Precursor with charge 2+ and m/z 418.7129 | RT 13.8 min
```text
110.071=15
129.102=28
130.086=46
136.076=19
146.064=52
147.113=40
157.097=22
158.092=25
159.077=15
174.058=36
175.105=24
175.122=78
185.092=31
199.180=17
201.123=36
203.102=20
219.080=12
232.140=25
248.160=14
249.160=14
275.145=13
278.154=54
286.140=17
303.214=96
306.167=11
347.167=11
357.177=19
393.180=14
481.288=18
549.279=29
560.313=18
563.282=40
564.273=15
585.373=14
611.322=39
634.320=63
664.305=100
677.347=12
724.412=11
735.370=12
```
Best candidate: TTAGLDMK
Match confidence: 99%
Next best: none
Calculated mass: 835.4110 Da
Precursor mass error: +0.3 ppm
Explained intensity: 35%
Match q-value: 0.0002
Taxon: Bos taurus
Assigned peaks:
```text
110.071=15 = ?
129.102=28 = y1-H2O
130.086=46 = y1-NH3
136.076=19 = ?
146.064=52 = ?
147.113=40 = y1
157.097=22 = ?
158.092=25 = ?
159.077=15 = ?
174.058=36 = ?
175.105=24 = a2
175.122=78 = ?
185.092=31 = b2-H2O
199.180=17 = ?
201.123=36 = ?
203.102=20 = b2
219.080=12 = ?
232.140=25 = ?
248.160=14 = ?
249.160=14 = ?
275.145=13 = ?
278.154=54 = y2
286.140=17 = internal GLD
303.214=96 = ?
306.167=11 = ?
347.167=11 = ?
357.177=19 = internal AGLD
393.180=14 = y3
481.288=18 = ?
549.279=29 = ?
560.313=18 = ?
563.282=40 = y5
564.273=15 = ?
585.373=14 = ?
611.322=39 = ?
634.320=63 = y6
664.305=100 = ?
677.347=12 = ?
724.412=11 = ?
735.370=12 = y7
```

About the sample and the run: Sample organism: Bos taurus. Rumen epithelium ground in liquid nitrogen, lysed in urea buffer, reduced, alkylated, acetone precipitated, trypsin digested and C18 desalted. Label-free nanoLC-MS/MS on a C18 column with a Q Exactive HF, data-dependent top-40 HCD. The sample: strain: Holstein; material: rumen epithelium. The digesting enzyme was trypsin. The spectra come from Q Exactive HF, and fragmentation was by HCD.